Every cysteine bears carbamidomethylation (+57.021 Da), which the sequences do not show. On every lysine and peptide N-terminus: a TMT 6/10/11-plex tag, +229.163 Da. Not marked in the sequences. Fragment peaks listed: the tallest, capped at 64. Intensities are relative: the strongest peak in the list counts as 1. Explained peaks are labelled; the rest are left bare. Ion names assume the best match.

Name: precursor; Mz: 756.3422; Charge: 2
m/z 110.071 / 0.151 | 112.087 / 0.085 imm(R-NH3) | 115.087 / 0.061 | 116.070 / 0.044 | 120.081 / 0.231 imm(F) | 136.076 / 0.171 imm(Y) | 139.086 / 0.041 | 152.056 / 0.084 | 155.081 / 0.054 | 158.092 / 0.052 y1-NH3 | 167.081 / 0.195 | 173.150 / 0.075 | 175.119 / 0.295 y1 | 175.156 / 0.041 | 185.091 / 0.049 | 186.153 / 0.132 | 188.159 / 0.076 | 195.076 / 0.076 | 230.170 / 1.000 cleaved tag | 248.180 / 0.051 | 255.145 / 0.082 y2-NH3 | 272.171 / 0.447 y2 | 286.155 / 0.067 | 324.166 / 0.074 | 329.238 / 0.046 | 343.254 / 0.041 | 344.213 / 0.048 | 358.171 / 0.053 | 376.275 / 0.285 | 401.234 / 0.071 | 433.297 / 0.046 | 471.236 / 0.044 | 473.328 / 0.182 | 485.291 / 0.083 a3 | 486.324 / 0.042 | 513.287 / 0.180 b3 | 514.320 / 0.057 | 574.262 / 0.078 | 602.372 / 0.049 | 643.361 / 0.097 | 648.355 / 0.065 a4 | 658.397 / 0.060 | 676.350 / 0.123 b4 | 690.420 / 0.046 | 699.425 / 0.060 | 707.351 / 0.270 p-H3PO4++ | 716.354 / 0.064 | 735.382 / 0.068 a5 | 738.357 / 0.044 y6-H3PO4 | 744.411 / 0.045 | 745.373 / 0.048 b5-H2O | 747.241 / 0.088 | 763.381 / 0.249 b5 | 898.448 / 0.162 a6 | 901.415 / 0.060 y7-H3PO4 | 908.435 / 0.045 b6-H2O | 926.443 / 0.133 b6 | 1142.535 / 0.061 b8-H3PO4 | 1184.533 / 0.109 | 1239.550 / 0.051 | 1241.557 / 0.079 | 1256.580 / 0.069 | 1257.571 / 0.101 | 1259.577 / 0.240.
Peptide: PGEYSYFS[Phospho]PR, 99%
Modified residues: phosphorylation on S8; Elemental formula: C64[13C]4H96N14[15N]O22P; Calculated mass: 1510.6697 Da; Protein: Condensin complex subunit 2 (NCAPH, Q15003); Species: Homo sapiens

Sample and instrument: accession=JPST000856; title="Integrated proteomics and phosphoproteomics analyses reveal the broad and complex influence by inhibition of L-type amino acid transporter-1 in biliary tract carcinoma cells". Source organism: Homo sapiens. Sample details: strain: HuCCT1; material: biliary tract cancer cells; extract: IMAC phosphopeptide enrichment. The proteins were cleaved with trypsin. The experiment used Q Exactive as its mass spectrometer.